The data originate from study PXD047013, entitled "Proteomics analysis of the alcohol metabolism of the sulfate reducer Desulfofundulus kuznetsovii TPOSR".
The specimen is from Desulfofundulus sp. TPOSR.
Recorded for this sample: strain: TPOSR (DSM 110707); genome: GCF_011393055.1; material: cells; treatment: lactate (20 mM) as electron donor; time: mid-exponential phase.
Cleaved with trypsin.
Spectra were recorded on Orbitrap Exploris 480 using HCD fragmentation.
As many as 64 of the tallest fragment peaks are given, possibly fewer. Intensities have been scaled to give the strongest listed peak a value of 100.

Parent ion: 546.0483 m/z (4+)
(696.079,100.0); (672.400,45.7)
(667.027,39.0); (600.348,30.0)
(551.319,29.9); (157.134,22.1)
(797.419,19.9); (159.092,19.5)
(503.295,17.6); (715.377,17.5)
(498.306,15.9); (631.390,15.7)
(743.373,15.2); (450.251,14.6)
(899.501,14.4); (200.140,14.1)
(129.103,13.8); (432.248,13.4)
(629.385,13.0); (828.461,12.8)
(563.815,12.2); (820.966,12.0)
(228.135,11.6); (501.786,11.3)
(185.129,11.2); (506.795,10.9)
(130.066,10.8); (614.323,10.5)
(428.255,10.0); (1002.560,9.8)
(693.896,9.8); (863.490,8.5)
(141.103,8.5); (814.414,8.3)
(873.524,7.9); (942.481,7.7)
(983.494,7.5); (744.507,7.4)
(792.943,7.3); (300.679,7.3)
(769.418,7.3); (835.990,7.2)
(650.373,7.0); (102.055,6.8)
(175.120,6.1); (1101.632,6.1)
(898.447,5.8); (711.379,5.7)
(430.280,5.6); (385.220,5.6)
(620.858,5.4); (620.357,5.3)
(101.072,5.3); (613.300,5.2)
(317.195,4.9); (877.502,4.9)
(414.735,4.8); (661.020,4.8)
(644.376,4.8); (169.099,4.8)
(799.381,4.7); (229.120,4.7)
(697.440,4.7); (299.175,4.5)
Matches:
* KALDWEAQINLAIDPEKAR [near certain, 99%]
PTMs: none
Calculated monoisotopic mass: 2180.1590 Da
Error: +2.3 ppm
Intensity explained: 32%
Backbone bonds with an ion: 14 of 18
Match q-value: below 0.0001
Protein match: Phosphomethylpyrimidine synthase (thiC, A0A1M6JLY2)
Protein positions: 377-395
Order not fixed by the main ion series: K1-A2, L3-D4, E16-A18
Matched peaks: 175.12 -> y1 | 503.30 -> y4 | 600.35 -> y5 | 300.68 -> y5^2 | 715.38 -> y6 | 828.46 -> y7 | 414.74 -> y7^2 | 899.50 -> y8 | 450.25 -> y8^2 | 506.80 -> y9^2 | 563.82 -> y10^2 | 620.36 -> y11^2 | 200.14 -> b2 | 428.26 -> b4 | 614.32 -> b5 | 743.37 -> b6 | 814.41 -> b7 | 942.48 -> b8 | 299.18 -> int(NLA) | 101.07 -> Imm-Q | 102.06 -> Imm-E | 159.09 -> Imm-W | 620.86 -> y11^2+i